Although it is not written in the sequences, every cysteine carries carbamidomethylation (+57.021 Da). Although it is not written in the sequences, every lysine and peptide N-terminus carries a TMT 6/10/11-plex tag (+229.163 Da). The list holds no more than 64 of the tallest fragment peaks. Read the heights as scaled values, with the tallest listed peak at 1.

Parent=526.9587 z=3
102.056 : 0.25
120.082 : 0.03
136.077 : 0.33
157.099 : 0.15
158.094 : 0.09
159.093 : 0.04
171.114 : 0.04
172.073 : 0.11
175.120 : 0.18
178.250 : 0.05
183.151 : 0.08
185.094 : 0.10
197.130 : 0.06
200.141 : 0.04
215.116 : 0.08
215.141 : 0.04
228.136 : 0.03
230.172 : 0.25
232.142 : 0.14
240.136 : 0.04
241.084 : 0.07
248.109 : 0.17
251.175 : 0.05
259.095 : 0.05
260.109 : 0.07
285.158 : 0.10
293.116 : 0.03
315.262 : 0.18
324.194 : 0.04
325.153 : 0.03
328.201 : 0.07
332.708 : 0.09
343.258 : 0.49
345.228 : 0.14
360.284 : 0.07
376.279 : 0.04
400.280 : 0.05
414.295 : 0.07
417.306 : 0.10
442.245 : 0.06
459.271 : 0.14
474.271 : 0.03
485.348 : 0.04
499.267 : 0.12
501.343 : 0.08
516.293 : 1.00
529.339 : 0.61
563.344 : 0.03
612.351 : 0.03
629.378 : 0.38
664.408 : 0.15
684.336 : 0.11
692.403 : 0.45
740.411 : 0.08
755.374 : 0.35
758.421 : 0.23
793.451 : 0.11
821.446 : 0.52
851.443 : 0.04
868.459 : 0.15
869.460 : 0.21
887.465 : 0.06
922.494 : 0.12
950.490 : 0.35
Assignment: IWYEELGNLGR (confidence 99%)
Modifications: only the fixed ones | Monoisotopic mass: 1577.8405 Da | Precursor error: +8.7 ppm | Intensity explained: 78% | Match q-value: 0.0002 | Source protein: Rubrerythrin (Dhaf_2235, B8FSQ7) | Observed mass: 1577.854 Da | Residues the ladder does not order: none
Marked peaks: [(175.120, "y1"), (232.142, "y2"), (345.228, "y3"), (459.271, "y4"), (516.293, "y5"), (629.378, "y6"), (758.421, "y7"), (887.465, "y8"), (343.258, "b1"), (529.339, "b2"), (692.403, "b3"), (821.446, "b4"), (950.490, "b5"), (158.094, "y1-NH3"), (215.116, "y2-NH3"), (328.201, "y3-NH3"), (442.245, "y4-NH3"), (499.267, "y5-NH3"), (612.351, "y6-NH3"), (740.411, "y7-H2O"), (869.460, "y8-H2O"), (315.262, "a1"), (501.343, "a2"), (664.408, "a3"), (793.451, "a4"), (922.494, "a5"), (171.114, "internal LG"), (172.073, "internal GN"), (200.141, "internal NL-CO"), (228.136, "internal NL"), (241.084, "internal EE-H2O"), (259.095, "internal EE"), (285.158, "internal LGN"), (293.116, "internal YE"), (102.056, "imm(E)"), (136.077, "imm(Y)"), (159.093, "imm(W)"), (230.172, "cleaved tag")]

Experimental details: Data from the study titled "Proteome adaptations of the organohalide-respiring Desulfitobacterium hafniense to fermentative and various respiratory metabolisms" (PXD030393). The sample was taken from Desulfitobacterium hafniense DCB-2. Sample conditions: strain: DCB-2; material: cells; extract: OFF-Gel peptide fraction; fraction: 01. The protease used was trypsin. How were the spectra acquired? On Orbitrap Fusion Lumos, using HCD.